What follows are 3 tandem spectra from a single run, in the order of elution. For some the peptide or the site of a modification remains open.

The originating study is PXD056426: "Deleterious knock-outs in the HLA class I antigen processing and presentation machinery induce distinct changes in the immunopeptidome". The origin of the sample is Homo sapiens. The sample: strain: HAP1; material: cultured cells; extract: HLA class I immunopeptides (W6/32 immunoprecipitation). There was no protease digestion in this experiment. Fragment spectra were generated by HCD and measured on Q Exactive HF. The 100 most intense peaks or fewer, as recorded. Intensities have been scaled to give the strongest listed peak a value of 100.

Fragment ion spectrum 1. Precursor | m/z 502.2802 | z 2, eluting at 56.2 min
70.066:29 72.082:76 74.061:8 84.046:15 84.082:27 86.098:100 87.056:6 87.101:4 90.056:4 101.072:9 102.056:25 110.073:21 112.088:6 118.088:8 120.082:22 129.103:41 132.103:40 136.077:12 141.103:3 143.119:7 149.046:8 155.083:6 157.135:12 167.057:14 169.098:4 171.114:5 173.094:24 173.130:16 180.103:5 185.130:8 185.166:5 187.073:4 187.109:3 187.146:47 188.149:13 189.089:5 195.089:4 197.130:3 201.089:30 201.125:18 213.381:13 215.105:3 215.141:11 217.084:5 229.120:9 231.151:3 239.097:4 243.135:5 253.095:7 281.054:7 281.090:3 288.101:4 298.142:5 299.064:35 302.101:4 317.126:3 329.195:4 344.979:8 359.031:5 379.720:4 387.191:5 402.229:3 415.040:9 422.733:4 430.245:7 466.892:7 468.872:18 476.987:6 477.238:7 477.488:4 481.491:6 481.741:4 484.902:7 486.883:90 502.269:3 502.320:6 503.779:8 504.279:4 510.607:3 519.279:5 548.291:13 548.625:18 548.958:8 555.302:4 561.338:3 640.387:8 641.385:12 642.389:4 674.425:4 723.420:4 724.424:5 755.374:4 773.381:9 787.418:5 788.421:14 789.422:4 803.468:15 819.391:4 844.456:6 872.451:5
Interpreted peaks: {"132.103": "y1+ +L", "561.338": "y5+", "674.425": "y6+ +L", "803.468": "y7+ +E", "402.229": "y7++", "201.089": "b2+ +AE", "773.381": "b7+", "387.191": "b7++", "872.451": "b8+ +V", "329.195": "y6-NH3++", "755.374": "b7-H2O+", "173.094": "a2+", "844.456": "a8+", "502.269": "prec++", "430.245": "int. RSSV", "72.082": "imm. V", "84.046": "imm. E-H2O", "86.098": "imm. L/I", "102.056": "imm. E", "112.088": "imm. R-NH3", "87.101": "imm. L/I isotope"}
Possible sequences:
- AEELRSSVL: likely, 70%

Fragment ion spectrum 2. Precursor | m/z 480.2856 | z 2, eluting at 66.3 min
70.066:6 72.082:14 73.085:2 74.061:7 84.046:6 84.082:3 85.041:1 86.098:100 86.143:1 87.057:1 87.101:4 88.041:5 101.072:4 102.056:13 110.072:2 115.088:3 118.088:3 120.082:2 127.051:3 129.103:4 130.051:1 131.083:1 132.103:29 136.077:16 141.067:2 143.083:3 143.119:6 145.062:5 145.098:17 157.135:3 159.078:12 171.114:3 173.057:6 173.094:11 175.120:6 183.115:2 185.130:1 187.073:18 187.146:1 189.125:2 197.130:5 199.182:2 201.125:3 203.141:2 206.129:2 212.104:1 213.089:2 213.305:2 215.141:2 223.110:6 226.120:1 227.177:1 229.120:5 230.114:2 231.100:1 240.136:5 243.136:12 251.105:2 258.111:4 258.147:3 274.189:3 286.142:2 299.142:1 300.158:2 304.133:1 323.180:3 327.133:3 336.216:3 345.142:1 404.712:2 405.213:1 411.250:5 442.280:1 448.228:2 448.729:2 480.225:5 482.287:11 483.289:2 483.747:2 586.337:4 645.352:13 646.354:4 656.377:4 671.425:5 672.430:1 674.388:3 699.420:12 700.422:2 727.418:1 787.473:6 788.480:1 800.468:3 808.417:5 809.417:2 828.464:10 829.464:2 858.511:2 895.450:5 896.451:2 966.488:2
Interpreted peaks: {"132.103": "y1+ +L", "674.388": "y6+", "787.473": "y7+ +I", "858.511": "y8+ +A", "173.094": "b2+ +TA", "442.280": "b4+ +IR", "586.337": "b6+ +SG", "699.420": "b7+ +L", "828.464": "b8+ +E", "243.136": "y2-H2O+", "656.377": "y6-H2O+", "74.061": "a1+", "145.098": "a2+", "671.425": "a7+", "800.468": "a8+", "127.051": "int. SG-H2O", "143.119": "int. GL-CO", "145.062": "int. SG", "157.135": "int. AI-CO", "171.114": "int. GL", "185.130": "int. AI", "240.136": "int. SGL-H2O", "258.147": "int. SGL", "300.158": "int. GLE", "84.046": "imm. E-H2O", "86.098": "imm. L/I", "102.056": "imm. E", "87.101": "imm. L/I isotope", "672.430": "a7+ isotope", "700.422": "b7+ isotope", "788.480": "y7+ isotope", "829.464": "b8+ isotope"}
Possible sequences:
- TAIRSGLEL: very likely, 95%

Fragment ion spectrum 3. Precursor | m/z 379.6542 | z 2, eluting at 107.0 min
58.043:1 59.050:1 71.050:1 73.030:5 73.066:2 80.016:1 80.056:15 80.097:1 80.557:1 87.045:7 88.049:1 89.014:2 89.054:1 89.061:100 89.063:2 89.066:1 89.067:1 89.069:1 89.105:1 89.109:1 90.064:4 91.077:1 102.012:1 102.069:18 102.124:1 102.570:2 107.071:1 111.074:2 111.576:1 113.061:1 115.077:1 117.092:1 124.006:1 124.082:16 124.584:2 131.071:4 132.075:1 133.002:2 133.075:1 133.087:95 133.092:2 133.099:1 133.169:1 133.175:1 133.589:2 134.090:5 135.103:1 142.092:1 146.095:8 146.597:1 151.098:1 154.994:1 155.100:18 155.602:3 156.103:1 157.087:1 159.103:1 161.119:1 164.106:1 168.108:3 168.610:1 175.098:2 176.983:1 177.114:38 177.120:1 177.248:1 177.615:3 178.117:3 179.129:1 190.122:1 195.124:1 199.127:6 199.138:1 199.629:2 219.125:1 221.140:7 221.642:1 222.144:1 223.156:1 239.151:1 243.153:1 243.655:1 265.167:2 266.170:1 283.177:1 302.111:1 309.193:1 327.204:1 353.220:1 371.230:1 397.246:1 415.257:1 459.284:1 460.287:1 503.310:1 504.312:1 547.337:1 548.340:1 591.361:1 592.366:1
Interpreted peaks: nothing assigned
Possible sequences: unidentified